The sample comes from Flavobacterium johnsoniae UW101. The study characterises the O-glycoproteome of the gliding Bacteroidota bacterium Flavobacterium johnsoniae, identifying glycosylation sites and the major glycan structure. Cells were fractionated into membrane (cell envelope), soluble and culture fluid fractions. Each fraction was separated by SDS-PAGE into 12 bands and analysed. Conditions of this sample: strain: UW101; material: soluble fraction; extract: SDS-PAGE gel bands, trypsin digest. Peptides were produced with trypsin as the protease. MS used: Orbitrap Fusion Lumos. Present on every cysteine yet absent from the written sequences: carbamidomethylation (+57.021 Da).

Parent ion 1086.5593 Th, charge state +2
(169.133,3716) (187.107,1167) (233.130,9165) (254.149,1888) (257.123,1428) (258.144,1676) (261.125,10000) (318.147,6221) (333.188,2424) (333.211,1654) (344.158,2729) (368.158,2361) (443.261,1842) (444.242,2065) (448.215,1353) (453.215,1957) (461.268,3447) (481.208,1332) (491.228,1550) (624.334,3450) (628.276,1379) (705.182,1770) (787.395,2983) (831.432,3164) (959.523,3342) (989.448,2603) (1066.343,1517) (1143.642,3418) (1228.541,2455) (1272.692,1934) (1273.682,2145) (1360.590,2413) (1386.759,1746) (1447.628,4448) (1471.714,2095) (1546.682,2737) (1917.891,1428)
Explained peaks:
187.107 → b2
258.144 → b3
333.188 → y3
448.215 → y4
831.432 → y8
959.523 → y9
1143.642 → y11
1272.692 → y12
Interpretation: SVAAENSQLEALKAQLADASR - highly likely, 90%
Molecular formula: C90H154N28O34
Theoretical neutral mass: 2171.1182 Da
Explained intensity: 18%
Species: Flavobacterium johnsoniae